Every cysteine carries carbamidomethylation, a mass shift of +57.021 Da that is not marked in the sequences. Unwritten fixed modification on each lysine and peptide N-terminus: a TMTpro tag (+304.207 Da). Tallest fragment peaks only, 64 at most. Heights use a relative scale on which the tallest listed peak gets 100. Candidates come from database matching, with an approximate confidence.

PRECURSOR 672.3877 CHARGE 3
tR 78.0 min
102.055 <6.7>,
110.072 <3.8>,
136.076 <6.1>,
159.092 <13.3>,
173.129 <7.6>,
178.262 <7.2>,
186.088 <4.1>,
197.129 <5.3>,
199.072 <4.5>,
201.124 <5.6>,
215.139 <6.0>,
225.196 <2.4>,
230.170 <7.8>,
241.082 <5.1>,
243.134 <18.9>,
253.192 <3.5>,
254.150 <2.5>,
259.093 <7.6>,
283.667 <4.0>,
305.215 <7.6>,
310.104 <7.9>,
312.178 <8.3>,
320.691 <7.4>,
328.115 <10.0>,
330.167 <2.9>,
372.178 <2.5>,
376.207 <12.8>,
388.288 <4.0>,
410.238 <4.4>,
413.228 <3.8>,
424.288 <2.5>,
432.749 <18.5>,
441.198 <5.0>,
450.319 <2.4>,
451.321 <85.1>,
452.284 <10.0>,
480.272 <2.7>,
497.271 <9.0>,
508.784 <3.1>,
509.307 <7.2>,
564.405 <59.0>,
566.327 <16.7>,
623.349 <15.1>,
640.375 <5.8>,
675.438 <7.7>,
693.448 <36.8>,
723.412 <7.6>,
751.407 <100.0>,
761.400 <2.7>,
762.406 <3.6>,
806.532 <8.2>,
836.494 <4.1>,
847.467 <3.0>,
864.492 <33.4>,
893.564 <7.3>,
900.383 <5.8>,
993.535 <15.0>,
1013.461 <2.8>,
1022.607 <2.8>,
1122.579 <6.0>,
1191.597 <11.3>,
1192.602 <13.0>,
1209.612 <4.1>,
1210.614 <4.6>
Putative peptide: FGGGQLEESLELK
Assignment confidence: very likely, 90%
Mods: only the fixed ones; Calculated mass: 2014.1232 Da; Mass error: +9.0 ppm; Explained intensity: 75%; Cleavages seen: 12 of 12; Protein match: Methionine--tRNA ligase, cytoplasmic (Mars1, E9QB02); Species: Mus musculus
Peak assignments:
- 751.407: b5
- 451.321: y1
- 564.405: y2
- 693.448: y3
- 864.492: b6
- 243.134: LE internal
- 566.327: b3
- 623.349: b4
- 993.535: b7
- 1192.602: b9-18 13C
- 1191.597: b9-18
- 452.284: b1
- 806.532: y4
- 675.438: y3-18
- 305.215: whole tag
- 259.093: EE internal
- 723.412: a5
- 173.129: SL-28 internal
- 893.564: y5
- 509.307: b2
- 102.055: immonium E
- 1122.579: b8
- 215.139: LE-28 internal
- 201.124: SL internal
- 241.082: EE-18 internal
- 1210.614: b9 13C
- 186.088: GQ internal
- 836.494: a6
- 1209.612: b9
- 847.467: b6-17
- 330.167: ESL internal
- 1022.607: y6
- 372.178: LEE internal
- 424.288: a1

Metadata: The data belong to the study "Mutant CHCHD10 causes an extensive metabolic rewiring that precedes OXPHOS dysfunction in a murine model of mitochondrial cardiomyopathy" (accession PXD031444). The sample under study is from Mus musculus. The sample: material: heart. Proteins were subjected to digestion with trypsin. Acquisition details: instrument Orbitrap Fusion Lumos, fragmentation HCD.